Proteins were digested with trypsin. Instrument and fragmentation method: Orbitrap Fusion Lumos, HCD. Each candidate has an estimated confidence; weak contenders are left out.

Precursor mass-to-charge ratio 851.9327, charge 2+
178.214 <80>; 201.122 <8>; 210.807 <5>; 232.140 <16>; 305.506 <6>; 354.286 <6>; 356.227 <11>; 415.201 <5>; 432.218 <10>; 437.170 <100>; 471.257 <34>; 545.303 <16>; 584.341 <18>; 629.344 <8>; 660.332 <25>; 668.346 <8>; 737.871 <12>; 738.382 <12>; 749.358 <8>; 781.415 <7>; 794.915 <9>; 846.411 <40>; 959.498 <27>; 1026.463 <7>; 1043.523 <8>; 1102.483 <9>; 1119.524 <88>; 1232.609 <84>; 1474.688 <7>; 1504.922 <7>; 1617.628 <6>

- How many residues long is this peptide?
  Residues: 13.

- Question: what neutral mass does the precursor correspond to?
  (m/z − 1.00728) × 2 = 1701.851 Da.

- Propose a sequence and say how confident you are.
  DLK(gg)LC(cam)LWDLAEGR - 99%

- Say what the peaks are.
  a2 201.12
y2 232.14
internal LK(gg) 356.23
y4 432.22
b3 471.26
y5 545.30
b4 584.34
internal LK(gg)LC(cam) 629.34
y6 660.33
y11++ 737.87
y7 846.41
y8 959.50
y9 1119.52
y10 1232.61

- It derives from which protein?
  Guanine nucleotide-binding protein subunit beta-like protein 1 (GNB1L, Q9BYB4), residues 89 to 101.